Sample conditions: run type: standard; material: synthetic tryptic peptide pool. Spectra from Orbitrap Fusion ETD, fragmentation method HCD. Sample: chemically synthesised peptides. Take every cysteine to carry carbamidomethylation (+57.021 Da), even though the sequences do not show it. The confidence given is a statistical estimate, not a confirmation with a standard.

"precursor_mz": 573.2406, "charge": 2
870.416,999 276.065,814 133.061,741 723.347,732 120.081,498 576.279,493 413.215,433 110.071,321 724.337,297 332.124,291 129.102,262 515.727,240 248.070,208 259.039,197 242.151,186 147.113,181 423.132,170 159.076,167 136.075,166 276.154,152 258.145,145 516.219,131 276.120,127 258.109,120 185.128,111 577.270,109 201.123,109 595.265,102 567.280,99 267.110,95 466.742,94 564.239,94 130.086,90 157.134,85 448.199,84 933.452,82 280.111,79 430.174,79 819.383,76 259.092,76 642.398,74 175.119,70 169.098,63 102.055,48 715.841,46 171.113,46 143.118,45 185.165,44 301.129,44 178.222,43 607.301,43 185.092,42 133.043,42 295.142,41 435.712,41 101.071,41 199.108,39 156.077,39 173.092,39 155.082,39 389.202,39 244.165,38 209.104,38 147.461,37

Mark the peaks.
870.416,y6
276.065,b2
723.347,y5
120.081,imm. F
576.279,y4
413.215,y3
110.071,imm. H
129.102,y1-H2O
515.727,y7^2
248.070,a2
147.113,y1
423.132,b3
136.075,imm. Y
276.154,y2
258.145,y2-H2O
595.265,int. FFYH
267.110,int. HE
564.239,parent-H2O^2
130.086,y1-NH3
448.199,int. FYH
430.174,int. YHE
102.055,imm. E
301.129,int. YH
133.043,imm. C(cam)
295.142,int. FF
435.712,y6^2

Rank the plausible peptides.
DCFFYHEK
Estimated confidence: 0.99
Could also be: none